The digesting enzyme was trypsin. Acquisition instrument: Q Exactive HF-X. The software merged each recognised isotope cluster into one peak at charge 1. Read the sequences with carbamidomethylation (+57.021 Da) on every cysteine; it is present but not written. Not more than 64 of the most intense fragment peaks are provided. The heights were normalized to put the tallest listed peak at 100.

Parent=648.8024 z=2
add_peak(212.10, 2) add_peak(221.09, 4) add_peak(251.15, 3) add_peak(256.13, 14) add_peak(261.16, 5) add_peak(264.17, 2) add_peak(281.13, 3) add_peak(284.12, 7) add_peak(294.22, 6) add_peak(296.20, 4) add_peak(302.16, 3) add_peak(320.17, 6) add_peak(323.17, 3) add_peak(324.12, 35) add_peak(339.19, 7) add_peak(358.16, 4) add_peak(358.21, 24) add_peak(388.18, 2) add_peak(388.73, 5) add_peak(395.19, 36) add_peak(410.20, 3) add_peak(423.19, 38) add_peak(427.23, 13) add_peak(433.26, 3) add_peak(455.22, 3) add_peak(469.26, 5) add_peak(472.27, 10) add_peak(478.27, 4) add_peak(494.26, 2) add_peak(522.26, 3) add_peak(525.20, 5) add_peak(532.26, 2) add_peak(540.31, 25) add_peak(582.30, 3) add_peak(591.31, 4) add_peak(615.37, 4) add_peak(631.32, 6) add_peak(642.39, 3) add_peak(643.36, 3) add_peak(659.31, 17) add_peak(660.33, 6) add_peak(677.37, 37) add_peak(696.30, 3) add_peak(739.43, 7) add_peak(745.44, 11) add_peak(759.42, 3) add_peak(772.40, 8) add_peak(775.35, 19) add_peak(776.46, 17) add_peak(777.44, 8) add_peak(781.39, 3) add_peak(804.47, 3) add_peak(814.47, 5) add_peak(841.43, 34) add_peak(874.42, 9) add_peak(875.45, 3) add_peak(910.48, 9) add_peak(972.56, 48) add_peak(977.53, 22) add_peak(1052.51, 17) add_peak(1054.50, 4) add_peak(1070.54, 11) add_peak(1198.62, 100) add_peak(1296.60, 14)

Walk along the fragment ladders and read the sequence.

The precursor at m/z 648.8024 with charge 2+ has a neutral mass of 1295.590 Da.

Series: y; read from: C-terminus; start: water plus a proton (19.018):
y2 261.16: +242.14 = a gap, perhaps E + L/I, or K + N
y3 358.21: +97.05 = P
y4 525.20: +166.99 = S(+79.97)
y6 775.35: +250.15 = a gap, perhaps H + L/I
y7 874.42: +99.07 = V
y9 1070.54: +196.12 = a gap, perhaps P + V
Mass difference, last y ion to MH+: 226.06 = an open gap

Starting from a proton (1.007), the b series reads from the N-terminus:
b? 324.12: +323.11 = a gap, perhaps C(+57.02) + Y
b? 423.19: +99.07 = V
b? 522.26: +99.07 = V
b? 659.31: +137.05 = H
b? 772.40: +113.09 = L/I

b 324.12 plus y 1070.54 differs from the neutral mass plus two protons by 97.06 = P

Sequence with mass gaps: [226.06]PVVHLS(ph)P[242.14]. Mass does not tell L from I, so L stands for either.

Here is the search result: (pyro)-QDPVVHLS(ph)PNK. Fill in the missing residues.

226.06 Da is (pyro)-QD, whose residues add up to 226.059.
242.14 Da is NK, whose residues add up to 242.138.
Whole peptide: calculated 1295.591 Da, measured 1295.590.

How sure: 0.99
Identified fragments: 261.16: y(2), 358.21: y(3), 525.20: y(4), 775.35: y(6), 388.18: y(6)++, 874.42: y(7), 1070.54: y(9), 324.12: b(3), 423.19: b(4), 522.26: b(5), 659.31: b(6), 772.40: b(7), 427.23: y(4)-H3PO4, 540.31: y(5)-H3PO4, 677.37: y(6)-H3PO4, 339.19: y(6)-H3PO4++, 388.73: y(7)-H3PO4++, 972.56: y(9)-H3PO4, 841.43: b(8)-H3PO4, 1052.51: b(10)-H3PO4, 395.19: a(4), 494.26: a(5), 631.32: a(6), 1296.60: parent, 212.10: PN internal, 251.15: HL internal, 296.20: PVV internal, 433.26: PVVH internal